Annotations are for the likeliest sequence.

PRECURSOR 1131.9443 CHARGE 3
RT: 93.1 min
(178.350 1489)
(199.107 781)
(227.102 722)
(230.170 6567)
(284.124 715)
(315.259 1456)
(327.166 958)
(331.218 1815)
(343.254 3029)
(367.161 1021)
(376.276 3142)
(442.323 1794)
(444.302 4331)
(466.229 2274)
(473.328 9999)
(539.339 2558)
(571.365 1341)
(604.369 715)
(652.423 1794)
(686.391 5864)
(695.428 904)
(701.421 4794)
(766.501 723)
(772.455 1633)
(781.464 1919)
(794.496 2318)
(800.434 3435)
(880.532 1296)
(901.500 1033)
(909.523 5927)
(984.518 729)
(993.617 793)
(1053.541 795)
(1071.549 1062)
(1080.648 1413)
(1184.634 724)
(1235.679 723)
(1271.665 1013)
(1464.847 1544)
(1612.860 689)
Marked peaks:
| m/z | ion |
|---|---|
| 199.11 | internal PT |
| 227.10 | internal PE |
| 230.17 | intact tag |
| 284.12 | internal PEG |
| 327.17 | internal PTQ |
| 331.22 | b1 |
| 376.28 | y1 |
| 444.30 | b2 |
| 466.23 | internal PPGVD |
| 473.33 | y2 |
| 604.37 | y3 |
| 695.43 | b5 |
| 701.42 | y4 |
| 766.50 | a6 |
| 772.46 | y5 |
| 794.50 | b6 |
| 901.50 | y6 |
| 909.52 | b7 |
| 1235.68 | b10 |
Suggested sequence: (+229.16)-TLPPGVDPTQVSSSLSPEGTLTVEAPMPK(+229.16) - very likely
Formula: C144[13C]8H251N33[15N]2O49S; Precursor error: -1.3 ppm; Cleavages seen: 12 of 28; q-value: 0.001; Peptide ends: one end was not made by the enzyme; Stretches of unproven order: P3-G5, P8-Q10, V11-V23

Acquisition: Species in the dataset: Homo sapiens and Mus musculus. Recorded for this sample: material: patient-derived xenograft tumor; clinical group: ER-positive breast cancer; fraction: 04. Digest: trypsin. Spectra were acquired by HCD fragmentation; the instrument was LTQ Orbitrap.